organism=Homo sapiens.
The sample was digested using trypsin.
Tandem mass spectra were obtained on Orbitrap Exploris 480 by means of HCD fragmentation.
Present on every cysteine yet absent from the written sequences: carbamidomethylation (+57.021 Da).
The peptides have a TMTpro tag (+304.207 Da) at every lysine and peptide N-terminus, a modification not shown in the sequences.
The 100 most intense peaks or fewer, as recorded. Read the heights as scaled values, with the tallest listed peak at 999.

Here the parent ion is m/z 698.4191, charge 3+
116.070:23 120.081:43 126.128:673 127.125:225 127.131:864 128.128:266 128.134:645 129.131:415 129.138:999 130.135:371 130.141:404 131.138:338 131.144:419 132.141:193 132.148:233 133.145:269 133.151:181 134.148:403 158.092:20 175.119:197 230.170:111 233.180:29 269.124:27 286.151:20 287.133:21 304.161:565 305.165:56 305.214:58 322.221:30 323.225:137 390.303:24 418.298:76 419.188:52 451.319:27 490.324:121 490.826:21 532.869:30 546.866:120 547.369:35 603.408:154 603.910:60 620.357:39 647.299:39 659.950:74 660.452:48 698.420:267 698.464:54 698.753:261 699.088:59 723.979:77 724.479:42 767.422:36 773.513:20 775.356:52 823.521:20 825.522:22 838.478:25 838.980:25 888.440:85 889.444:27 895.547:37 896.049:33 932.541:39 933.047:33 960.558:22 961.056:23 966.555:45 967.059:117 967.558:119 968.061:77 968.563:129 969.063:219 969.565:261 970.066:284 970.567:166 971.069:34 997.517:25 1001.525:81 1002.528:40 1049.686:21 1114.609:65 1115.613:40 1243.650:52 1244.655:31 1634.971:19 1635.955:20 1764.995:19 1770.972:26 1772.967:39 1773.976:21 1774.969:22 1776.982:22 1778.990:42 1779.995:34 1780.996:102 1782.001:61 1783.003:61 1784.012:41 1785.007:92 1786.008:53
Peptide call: LKEILLQVEDER - 99%
Modifications: only the fixed ones
Molecular formula: C81[13C]14H163N19[15N]4O28
Explained intensity: 77%
Cleavages seen: 11 of 11
From protein: Myosin-11 (MYH11, P35749)
Position in protein: 1851-1862
Observed mass: 2092.235 Da
Residues whose order the peaks leave open: none
Marked peaks: 126.128 reporter; 127.125 reporter; 127.131 reporter; 128.128 reporter; 128.134 reporter; 129.131 reporter; 129.138 reporter; 130.135 reporter; 130.141 reporter; 131.138 reporter; 131.144 reporter; 132.141 reporter; 132.148 reporter; 133.145 reporter; 133.151 reporter; 134.148 reporter; 158.092 y1-17; 175.119 y1; 286.151 y2-18; 287.133 y2-17; 304.161 y2; 305.165 y2 M+1; 305.214 tag ion; 390.303 a1; 418.298 b1; 419.188 y3; 490.324 b3^2; 490.826 b3^2 M+1; 546.866 b4^2; 547.369 b4^2 M+1; 603.408 b5^2; 603.910 b5^2 M+1; 647.299 y5; 659.950 b6^2; 660.452 b6^2 M+1; 698.420 prec^3; 698.753 prec^3 M+1; 699.088 prec^3 M+2; 723.979 b7^2; 724.479 b7^2 M+1; 773.513 b8^2; 775.356 y6; 838.478 y11^2; 838.980 y11^2 M+1; 888.440 y7; 889.444 y7 M+1; 895.547 b10^2; 896.049 b10^2 M+1; 1001.525 y8; 1002.528 y8 M+1; 1114.609 y9; 1115.613 y9 M+1; 1243.650 y10; 1244.655 y10 M+1